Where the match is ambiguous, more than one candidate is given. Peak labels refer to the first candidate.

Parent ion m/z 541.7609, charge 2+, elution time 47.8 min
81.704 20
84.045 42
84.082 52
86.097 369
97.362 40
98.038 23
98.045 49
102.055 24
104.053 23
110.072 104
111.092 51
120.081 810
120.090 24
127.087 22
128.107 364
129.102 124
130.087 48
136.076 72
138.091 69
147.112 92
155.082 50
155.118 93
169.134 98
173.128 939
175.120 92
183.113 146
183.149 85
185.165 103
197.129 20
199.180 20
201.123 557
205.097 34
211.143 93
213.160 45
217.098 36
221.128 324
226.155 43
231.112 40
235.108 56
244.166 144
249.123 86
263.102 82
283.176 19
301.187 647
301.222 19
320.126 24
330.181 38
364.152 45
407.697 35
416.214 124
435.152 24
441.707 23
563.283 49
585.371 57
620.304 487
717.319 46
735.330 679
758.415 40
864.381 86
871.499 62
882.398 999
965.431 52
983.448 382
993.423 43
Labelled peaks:
y8: 882.40
a2: 173.13
imm(F): 120.08
y7: 735.33
y3: 301.19
b2: 201.12
y6: 620.30
y9: 983.45
int. TF-28: 221.13
b2-18: 183.11
y2: 244.17
y1-18: 129.10
y4: 416.21
y1: 147.11
y8-18: 864.38
int. TF: 249.12
int. FD: 263.10
int. FD-28: 235.11
imm(K-17): 84.08
y9-18: 965.43
int. GP: 155.08
y5: 563.28
y1-17: 130.09
y7-18: 717.32
int. TFD: 364.15
y2-18: 226.16
int. TF-18: 231.11
b3-18: 330.18
int. GF: 205.10
int. DGFD: 435.15
int. FDG: 320.13
y8^2: 441.71
int. GP-28: 127.09
y3-18: 283.18
First choice: VTFDGFDGPK, 0.99
Modifications: none
Molecular formula: C50H71N11O16
Theoretical neutral mass: 1081.5080 Da
Cleavages seen: 9 of 9
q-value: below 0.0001
From protein: FAS1-like dehydratase domain-containing protein (Pden_3229, A1B716)
Protein positions: 122-131
Species: Paracoccus denitrificans
Residues the ladder does not order: none

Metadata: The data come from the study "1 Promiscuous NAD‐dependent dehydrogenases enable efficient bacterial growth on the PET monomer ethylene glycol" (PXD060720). organism=Paracoccus denitrificans SD1. Sample details: material: cells. Protein digestion was performed with trypsin. The instrument in this experiment was Orbitrap Exploris 480; ions were fragmented by HCD.